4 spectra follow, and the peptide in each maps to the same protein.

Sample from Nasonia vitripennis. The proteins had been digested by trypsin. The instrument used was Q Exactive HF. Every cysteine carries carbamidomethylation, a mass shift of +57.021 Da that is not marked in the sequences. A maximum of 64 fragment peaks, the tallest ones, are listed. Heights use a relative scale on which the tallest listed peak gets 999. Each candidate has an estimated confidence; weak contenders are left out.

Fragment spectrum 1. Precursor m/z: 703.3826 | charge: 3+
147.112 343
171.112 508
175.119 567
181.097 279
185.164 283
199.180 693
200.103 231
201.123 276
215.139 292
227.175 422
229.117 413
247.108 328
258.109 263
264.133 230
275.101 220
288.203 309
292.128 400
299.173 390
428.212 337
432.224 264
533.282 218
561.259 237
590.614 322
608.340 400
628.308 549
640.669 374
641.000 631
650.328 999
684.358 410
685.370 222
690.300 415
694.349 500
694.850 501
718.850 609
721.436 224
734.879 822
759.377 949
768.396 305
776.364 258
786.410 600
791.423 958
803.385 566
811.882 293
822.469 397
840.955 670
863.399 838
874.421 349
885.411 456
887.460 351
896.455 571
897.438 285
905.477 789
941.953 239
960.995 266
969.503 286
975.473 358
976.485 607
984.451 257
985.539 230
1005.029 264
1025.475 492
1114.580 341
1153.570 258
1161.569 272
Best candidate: VAQEVLTTLKEHPEAWTR
Reliability: highly likely, 90%
Peaks accounted for: b2 at 171.112; y1 at 175.119; b3 at 299.173; b4 at 428.212; y4 at 533.282; y11++ at 684.358; y12++ at 734.879; y6 at 759.377; y13++ at 791.423; y14++ at 840.955; y15++ at 905.477; y16-NH3++ at 960.995; y16++ at 969.503; y17++ at 1005.029; y8 at 1025.475; y9 at 1153.570
Probable co-eluting peptide: VFNAICSQVDVR, charge 2, m/z 704.35; its peaks: b4 at 432.224; y7 at 863.399; y8 at 976.485; y10 at 1161.569

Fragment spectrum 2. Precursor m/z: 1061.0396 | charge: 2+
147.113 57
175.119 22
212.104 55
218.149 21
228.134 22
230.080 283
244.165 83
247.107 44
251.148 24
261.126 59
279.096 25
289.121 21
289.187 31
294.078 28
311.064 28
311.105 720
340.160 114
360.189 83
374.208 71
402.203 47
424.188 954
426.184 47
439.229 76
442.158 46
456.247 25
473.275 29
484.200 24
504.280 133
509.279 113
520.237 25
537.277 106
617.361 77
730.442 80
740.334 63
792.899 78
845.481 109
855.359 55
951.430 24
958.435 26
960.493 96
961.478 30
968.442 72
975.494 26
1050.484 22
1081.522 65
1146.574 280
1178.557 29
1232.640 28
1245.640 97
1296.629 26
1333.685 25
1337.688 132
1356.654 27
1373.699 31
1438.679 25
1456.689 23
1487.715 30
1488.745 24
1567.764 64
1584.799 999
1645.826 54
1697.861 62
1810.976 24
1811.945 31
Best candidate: YM[+15.9949]LLPNQVWDDIISQAAK
Reliability: almost certain, 99%
Peaks accounted for: y1 at 147.113; int PN at 212.104; y2 at 218.149; int QV at 228.134; b2-CH4SO at 247.107; int M[+15.9949]L at 261.126; y3 at 289.187; b2 at 311.105; int PNQ at 340.160; b3-CH4SO at 360.189; int M[+15.9949]LL at 374.208; b3 at 424.188; int PNQV at 439.229; b4-CH4SO at 473.275; y5 at 504.280; a4 at 509.279; b4 at 537.277; y6 at 617.361; y7 at 730.442; int PNQVWD at 740.334; y14++ at 792.899; y8 at 845.481; y9 at 960.493; b8 at 975.494; y10 at 1146.574; y11 at 1245.640; y12 at 1373.699; y14-NH3 at 1567.764; y14 at 1584.799; y15 at 1697.861; y16 at 1810.976

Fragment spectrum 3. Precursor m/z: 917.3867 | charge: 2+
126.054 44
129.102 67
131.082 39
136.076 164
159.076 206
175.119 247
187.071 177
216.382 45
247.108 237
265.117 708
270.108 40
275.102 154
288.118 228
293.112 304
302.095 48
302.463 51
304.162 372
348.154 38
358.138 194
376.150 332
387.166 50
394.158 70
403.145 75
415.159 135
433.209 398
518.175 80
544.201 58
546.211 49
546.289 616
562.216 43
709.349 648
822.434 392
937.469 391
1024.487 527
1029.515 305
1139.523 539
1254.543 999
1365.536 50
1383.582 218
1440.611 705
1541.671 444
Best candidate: EYTGEDDSDLYLEER
Reliability: almost certain, 99%
Peaks accounted for: int TG-CO at 131.082; immonium Y at 136.076; int TG at 159.076; y1 at 175.119; int GE at 187.071; a2 at 265.117; int TGE-H2O at 270.108; b2-H2O at 275.102; int TGE at 288.118; b2 at 293.112; int GED at 302.095; y2 at 304.162; b3-H2O at 376.150; b3 at 394.158; int TGED at 403.145; y3 at 433.209; y4 at 546.289; b5-H2O at 562.216; y5 at 709.349; y6 at 822.434; y7 at 937.469; y8 at 1024.487; y9 at 1139.523; y10 at 1254.543; y11 at 1383.582; y12 at 1440.611; y13 at 1541.671

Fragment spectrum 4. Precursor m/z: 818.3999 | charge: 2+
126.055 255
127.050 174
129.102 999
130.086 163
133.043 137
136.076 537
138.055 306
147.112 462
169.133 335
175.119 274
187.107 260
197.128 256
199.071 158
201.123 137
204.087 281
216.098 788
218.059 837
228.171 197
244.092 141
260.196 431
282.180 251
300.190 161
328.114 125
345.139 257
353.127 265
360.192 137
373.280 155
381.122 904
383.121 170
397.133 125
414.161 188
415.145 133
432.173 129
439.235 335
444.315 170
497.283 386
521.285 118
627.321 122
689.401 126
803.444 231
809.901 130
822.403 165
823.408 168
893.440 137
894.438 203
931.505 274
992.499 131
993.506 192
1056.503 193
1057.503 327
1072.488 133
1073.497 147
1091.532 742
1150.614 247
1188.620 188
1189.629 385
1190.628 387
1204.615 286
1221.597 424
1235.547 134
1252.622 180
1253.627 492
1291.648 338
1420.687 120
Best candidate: TNESLCQNNMAILK
Reliability: highly likely, 90%
Peaks accounted for: y1-H2O at 129.102; y1-NH3 at 130.086; immonium C(cam) at 133.043; y1 at 147.112; b2-NH3 at 199.071; b2 at 216.098; y2 at 260.196; b3-NH3 at 328.114; b3 at 345.139; y3 at 373.280; b4-H2O at 414.161; b4-NH3 at 415.145; b4 at 432.173; y4 at 444.315; y6 at 689.401; y7 at 803.444; y8 at 931.505; y9 at 1091.532; y10 at 1204.615; y11 at 1291.648; y12 at 1420.687
Probable co-eluting peptide: CGYPVYAAEQM[+15.9949]ISK, charge 2, m/z 816.87; its peaks: b2 at 218.059; b3 at 381.122; y7 at 822.403; y8 at 893.440; y9 at 1056.503; y11 at 1252.622

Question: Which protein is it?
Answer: Exportin-1 (100113768, A0A7M7HDB8).

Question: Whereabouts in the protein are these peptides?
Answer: VAQEVLTTLKEHPEAWTR (40-57), TNESLCQNNMAILK (154-167), YMLLPNQVWDDIISQAAK (647-664), EYTGEDDSDLYLEER (1013-1027).

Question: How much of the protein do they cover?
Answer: They cover 65 of 1060 residues (6%).